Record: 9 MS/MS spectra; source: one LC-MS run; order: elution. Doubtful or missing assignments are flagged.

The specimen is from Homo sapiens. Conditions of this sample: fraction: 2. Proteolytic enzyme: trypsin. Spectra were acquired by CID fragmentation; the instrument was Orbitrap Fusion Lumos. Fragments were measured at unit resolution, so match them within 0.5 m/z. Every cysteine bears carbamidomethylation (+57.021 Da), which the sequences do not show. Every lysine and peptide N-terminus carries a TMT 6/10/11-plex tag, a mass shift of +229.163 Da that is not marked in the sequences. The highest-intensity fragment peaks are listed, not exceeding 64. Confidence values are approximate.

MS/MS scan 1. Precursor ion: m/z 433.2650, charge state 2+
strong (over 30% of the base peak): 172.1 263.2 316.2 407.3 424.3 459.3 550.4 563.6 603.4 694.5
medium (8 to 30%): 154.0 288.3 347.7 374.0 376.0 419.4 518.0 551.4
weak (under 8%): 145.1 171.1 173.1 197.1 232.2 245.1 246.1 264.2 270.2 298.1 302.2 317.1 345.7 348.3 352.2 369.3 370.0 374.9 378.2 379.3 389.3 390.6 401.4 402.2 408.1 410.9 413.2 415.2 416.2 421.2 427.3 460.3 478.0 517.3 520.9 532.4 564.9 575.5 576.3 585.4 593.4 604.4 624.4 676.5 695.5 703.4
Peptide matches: unassigned

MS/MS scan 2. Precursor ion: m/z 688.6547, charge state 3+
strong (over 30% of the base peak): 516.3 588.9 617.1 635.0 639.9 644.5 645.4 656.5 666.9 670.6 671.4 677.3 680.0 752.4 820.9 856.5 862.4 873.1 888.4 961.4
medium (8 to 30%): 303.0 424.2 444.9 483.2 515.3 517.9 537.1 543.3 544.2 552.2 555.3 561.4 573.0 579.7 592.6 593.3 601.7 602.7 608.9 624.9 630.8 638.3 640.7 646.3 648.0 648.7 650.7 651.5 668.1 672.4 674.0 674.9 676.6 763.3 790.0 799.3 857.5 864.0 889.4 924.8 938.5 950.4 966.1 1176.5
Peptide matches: no confident match

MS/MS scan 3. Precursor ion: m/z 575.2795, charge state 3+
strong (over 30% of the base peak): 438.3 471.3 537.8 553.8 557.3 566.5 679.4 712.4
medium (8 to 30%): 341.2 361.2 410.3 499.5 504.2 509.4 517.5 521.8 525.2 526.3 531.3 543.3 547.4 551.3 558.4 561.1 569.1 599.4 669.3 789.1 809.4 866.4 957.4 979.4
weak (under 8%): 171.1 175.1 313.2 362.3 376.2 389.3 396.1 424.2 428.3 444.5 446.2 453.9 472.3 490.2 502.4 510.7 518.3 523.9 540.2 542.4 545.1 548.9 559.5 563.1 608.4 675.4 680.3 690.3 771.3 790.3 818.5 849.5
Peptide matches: unknown

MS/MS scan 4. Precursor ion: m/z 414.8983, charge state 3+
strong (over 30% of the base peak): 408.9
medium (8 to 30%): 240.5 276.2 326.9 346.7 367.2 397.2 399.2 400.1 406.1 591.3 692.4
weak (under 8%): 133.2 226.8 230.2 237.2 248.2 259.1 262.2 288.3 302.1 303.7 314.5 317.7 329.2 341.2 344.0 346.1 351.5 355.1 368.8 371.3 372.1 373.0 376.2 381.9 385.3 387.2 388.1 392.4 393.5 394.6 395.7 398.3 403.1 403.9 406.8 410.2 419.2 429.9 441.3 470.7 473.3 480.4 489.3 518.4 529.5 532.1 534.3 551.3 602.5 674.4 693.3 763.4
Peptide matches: no peptide assigned

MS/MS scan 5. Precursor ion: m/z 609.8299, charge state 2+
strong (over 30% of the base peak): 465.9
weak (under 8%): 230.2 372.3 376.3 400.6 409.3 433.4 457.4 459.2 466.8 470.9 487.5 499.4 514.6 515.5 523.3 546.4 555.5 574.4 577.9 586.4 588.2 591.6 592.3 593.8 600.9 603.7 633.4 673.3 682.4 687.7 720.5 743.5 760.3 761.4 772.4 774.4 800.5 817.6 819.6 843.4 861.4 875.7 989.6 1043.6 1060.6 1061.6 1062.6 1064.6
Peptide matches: unknown

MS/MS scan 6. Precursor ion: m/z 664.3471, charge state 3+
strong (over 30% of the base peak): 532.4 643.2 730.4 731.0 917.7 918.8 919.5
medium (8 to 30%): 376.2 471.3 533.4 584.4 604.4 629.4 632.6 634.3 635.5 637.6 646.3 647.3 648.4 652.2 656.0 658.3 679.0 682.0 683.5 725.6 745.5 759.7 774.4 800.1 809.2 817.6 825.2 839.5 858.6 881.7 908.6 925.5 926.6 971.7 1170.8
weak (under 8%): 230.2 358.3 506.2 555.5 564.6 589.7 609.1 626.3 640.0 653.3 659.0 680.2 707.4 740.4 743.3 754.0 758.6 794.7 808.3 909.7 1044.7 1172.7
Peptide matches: none found

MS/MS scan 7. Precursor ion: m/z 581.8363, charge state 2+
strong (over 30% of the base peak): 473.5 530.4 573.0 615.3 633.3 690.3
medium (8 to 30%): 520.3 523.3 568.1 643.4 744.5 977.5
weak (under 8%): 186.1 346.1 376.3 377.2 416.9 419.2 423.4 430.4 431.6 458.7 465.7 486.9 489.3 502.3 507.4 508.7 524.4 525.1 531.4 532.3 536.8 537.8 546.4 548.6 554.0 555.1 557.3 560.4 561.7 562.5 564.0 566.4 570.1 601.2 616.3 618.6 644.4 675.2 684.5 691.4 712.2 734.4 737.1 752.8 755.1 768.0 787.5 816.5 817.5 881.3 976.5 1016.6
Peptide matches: unassigned

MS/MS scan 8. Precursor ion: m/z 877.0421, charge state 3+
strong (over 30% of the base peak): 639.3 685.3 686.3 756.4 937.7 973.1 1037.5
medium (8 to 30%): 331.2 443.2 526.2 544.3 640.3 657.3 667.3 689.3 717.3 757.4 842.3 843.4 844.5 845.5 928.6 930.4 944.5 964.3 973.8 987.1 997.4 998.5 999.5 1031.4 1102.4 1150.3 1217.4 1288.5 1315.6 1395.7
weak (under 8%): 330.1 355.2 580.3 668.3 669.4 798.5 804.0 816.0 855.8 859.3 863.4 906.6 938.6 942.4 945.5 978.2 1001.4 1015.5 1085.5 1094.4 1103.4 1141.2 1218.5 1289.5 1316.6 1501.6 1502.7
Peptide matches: no reliable match

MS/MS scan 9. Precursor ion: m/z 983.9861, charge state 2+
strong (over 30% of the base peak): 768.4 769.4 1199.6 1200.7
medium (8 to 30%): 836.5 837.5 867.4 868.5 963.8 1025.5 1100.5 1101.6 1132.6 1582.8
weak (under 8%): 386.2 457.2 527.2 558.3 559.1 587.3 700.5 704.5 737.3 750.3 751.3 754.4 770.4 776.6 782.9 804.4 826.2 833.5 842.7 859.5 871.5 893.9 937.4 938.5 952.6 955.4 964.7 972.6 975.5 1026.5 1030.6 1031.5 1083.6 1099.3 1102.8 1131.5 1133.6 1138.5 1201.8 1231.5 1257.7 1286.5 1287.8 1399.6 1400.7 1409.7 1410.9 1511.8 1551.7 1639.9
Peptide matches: unknown